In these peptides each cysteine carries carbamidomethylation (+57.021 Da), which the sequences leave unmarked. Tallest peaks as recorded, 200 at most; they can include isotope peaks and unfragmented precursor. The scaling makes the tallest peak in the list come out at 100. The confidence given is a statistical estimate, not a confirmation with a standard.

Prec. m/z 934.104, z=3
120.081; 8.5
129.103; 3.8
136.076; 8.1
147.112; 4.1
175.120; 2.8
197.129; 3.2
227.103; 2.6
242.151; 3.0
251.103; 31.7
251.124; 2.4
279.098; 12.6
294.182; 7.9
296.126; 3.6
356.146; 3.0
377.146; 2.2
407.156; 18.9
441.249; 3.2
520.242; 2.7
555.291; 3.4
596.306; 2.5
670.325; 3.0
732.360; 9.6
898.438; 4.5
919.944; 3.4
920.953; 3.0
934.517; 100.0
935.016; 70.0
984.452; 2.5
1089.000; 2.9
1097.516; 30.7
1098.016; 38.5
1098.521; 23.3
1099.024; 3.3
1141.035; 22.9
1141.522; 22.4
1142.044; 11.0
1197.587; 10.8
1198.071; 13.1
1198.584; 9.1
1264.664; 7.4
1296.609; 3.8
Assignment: DYQLSPEEINALREEDLDDNFFK (99%)
PTMs: none
Bonds covered: 11 of 22
From protein: Conserved oligomeric Golgi complex subunit 6 (A0A3Q7HT41)
Protein positions: 130-152
Species: Solanum lycopersicum
Order not fixed by the main ion series: D1-Y2, P6-E8, I9-D16, L17-D18
Peak annotations: y18(2+) 13C 1098.016 | a2 251.103 | y18(2+) 1097.516 | y18(2+) 13C2 1098.521 | y19(2+) 1141.035 | b3 407.156 | b2 279.098 | y20(2+) 1197.587 | immonium F 120.081 | immonium Y 136.076 | y2 294.182 | y7 898.438 | y1 147.112 | y1-H2O 129.103 | y4 555.291 | y15(2+) 919.944 | y18(2+) 13C3 1099.024 | y3 441.249 | int QL 242.151 | y5 670.325 | int PEE 356.146 | y18-NH3(2+) 1089.000 | b4 520.242 | int PE 227.103 | int DNF 377.146

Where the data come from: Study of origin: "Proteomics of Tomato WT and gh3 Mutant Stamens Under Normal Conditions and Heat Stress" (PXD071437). Species: Solanum lycopersicum. Proteomes of tomato Micro-Tom wild type and gh3 mutant stamens are compared. Stamens from 10 mm buds were sampled under normal conditions and after 5 days of heat stress. The design tests genotype and heat effects. Conditions of this sample: strain: Micro-Tom; material: stamens from 10 mm floral buds. Proteolysis was carried out with trypsin. Instrument: Q Exactive.